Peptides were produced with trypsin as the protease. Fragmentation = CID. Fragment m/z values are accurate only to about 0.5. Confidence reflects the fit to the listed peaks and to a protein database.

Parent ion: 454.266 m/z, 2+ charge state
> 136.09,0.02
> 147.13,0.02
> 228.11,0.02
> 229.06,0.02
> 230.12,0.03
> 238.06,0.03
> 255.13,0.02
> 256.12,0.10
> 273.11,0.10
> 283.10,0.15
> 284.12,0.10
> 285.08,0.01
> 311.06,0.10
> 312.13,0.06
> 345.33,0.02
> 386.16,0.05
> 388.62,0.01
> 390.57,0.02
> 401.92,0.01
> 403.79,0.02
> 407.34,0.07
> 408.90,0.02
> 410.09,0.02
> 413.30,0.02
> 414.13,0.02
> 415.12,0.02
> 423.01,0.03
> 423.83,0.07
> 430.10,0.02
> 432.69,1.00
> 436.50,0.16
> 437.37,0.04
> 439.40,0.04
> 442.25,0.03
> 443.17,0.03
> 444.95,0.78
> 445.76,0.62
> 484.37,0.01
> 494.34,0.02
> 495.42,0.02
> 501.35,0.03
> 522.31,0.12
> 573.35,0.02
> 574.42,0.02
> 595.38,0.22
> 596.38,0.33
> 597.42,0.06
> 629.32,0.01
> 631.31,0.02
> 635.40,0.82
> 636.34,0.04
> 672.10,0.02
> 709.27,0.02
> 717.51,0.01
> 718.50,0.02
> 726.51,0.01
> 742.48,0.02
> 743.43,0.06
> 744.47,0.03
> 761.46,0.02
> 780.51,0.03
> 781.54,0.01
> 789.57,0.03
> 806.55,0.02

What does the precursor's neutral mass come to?
Multiplying (m/z − 1.00728) by 2 gives a neutral mass of 906.517 Da.

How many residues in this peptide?
Residues: 7.

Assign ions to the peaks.
y3 +FLK 407.34, y4 +D 522.31, y5 +L 635.40, y6(2+) +K[Carbamyl] 403.79, b2 +TK[Carbamyl] 273.11, b3 +L 386.16, b4 +D 501.35, b6 +FL 761.46, y6-NH3 789.57, b2-H2O 255.13, b2-NH3 256.12, b6-H2O 743.43, parent-H2O(2+) 444.95, y5 13C 636.34

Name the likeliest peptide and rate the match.
TK[Carbamyl]LDFLK (85%)

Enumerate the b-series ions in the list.
b2, b3, b4 and b6.

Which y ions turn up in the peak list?
y3, y4, y5 and y6.